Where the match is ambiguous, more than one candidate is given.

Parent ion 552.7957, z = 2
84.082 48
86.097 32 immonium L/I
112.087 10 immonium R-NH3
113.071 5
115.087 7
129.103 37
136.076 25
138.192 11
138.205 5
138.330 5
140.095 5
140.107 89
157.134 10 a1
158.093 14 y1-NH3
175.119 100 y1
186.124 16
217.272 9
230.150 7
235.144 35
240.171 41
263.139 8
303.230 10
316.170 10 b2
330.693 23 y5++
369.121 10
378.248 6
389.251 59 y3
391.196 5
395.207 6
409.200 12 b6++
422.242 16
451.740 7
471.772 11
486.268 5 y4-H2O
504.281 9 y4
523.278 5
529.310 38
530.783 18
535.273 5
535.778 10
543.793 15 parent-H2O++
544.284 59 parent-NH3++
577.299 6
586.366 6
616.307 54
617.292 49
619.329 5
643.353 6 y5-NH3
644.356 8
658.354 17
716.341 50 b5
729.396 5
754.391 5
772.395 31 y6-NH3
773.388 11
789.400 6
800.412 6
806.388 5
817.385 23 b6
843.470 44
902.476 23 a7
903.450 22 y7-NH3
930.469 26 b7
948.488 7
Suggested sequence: K(prop)MERDTIR (0.90)
Chemical formula: C45H81N15O15S
Precursor error: +1.0 ppm
Bonds covered: 6 of 7
Source protein: Large ribosomal subunit protein mL40 (MRPL40, Q9NQ50)
Organism: Homo sapiens
Measured neutral mass: 1103.577 Da

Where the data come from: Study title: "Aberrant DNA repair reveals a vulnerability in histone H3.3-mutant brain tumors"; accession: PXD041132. Sample from Homo sapiens. The sample was digested using trypsin. Setup: Q Exactive HF, HCD.